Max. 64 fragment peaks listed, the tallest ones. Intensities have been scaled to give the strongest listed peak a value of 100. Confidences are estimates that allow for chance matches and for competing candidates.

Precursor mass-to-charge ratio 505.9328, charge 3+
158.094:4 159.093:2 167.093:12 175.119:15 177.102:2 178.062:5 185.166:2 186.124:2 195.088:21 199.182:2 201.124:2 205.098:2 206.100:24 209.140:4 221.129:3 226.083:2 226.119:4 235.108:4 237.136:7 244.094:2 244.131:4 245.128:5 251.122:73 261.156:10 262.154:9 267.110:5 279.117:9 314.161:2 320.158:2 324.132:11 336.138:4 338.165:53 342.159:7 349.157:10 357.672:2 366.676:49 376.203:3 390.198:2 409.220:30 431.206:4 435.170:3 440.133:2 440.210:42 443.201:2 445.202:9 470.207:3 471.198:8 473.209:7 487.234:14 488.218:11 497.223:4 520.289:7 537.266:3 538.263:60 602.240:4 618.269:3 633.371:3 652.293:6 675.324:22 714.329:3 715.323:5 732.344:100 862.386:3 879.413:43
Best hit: HVTLSLNVDFENK
Confidence: 90%
Lower-ranked matches: nothing close
Precursor mass error: +2.4 ppm
Matched intensity: 6%
Bonds covered: 5 of 12
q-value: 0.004
Protein's organism: Bombyx mori
Observed mass: 1514.777 Da
Order not fixed by the main ion series: H1-V2, T3-V8, N12-K13
Matched peaks:
261.156: y2
520.289: b5-H2O
237.136: b2
652.293: y5
209.140: a2
244.131: y2-NH3
537.266: y4
633.371: b6-H2O
390.198: y3

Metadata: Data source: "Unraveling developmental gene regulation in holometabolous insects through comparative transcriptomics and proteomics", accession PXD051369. The sample originates from Bombyx mori. Conditions of this sample: material: whole animal; time: pupa, day 3 post-pupation; stage: pupa. The proteins underwent trypsin digestion. MS/MS on Orbitrap Exploris 480, fragmentation by HCD.